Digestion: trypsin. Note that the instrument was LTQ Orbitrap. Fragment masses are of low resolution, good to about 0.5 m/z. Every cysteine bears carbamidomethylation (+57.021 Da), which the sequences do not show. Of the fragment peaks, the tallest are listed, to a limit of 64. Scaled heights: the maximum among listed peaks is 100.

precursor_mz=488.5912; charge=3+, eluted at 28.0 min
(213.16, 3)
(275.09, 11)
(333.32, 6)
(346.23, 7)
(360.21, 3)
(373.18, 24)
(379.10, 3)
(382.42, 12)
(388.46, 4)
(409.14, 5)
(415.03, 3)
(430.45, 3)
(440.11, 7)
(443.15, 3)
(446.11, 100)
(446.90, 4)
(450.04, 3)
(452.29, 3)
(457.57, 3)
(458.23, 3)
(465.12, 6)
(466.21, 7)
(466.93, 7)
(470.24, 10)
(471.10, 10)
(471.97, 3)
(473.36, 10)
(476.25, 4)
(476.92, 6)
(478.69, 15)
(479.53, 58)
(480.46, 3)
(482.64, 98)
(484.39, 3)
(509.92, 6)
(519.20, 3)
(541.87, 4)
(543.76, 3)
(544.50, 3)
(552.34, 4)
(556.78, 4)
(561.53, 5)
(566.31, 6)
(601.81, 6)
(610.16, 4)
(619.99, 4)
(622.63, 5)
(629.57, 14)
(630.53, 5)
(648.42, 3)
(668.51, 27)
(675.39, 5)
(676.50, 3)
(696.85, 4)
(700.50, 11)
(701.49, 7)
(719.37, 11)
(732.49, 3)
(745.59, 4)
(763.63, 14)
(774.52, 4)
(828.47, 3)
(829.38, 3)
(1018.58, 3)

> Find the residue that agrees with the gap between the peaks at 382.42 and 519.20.
The match is histidine (H): gap 136.78, residue mass 137.06.

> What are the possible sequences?
AGPGVHLSPSDIASR (0.99)

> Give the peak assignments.
333.32: y3; 360.21: b8 2+; 373.18: y7 2+; 382.42: b5; 446.11: y4 or y13 3+; 452.29: b10 2+; 473.36: y9 2+; 482.64: precursor-H2O 3+; 509.92: b11 2+; 519.20: b6; 541.87: y10 2+; 566.31: b12 2+; 601.81: b13 2+; 619.99: y12 2+; 648.42: y6; 668.51: y13 2+; 719.37: b8; 1018.58: b11

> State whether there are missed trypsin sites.
None.

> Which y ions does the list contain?
y3, y6, y7, y9, y10, y12 and y13.

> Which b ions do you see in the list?
b5, b6, b8, b10, b11, b12 and b13.